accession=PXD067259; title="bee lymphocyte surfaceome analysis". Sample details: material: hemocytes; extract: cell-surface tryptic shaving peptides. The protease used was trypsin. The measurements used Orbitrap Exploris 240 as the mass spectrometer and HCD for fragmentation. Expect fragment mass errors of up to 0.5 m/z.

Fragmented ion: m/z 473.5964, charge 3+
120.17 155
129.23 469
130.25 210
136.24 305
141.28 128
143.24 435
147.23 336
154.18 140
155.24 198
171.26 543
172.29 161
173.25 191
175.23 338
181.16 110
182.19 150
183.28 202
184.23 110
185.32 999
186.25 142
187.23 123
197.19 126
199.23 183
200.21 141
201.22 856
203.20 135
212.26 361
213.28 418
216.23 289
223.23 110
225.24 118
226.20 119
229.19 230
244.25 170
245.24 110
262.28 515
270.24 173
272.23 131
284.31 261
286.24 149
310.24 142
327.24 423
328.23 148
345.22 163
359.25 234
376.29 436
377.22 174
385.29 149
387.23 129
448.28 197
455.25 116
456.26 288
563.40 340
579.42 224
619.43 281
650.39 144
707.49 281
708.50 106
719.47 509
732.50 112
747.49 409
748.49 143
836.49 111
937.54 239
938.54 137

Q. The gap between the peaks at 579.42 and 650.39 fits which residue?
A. The residue matching the gap of 70.97 is alanine (A), residue mass 71.04.

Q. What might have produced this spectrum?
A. LVAVVTEGAGHTHK (prob. 0.99)

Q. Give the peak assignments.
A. y1-H2O 129.23, y1 147.23, a2 185.32, b2 213.28, y2 or b3 284.31, b8-H2O 2+ 376.29, y3 385.29, y5 579.42, y6 650.39, y7 707.49, y7 13C 708.50, y8 836.49, y9 937.54, y9 13C 938.54

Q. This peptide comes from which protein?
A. ER membrane protein complex subunit 1 (LOC552077, A0A7M7LMY1), residues 706 to 719.

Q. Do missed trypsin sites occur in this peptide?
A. No.

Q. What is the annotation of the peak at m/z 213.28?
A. m/z: 213.28 | Ion: b2 | Description: the first 2 residues (LV), charge 1+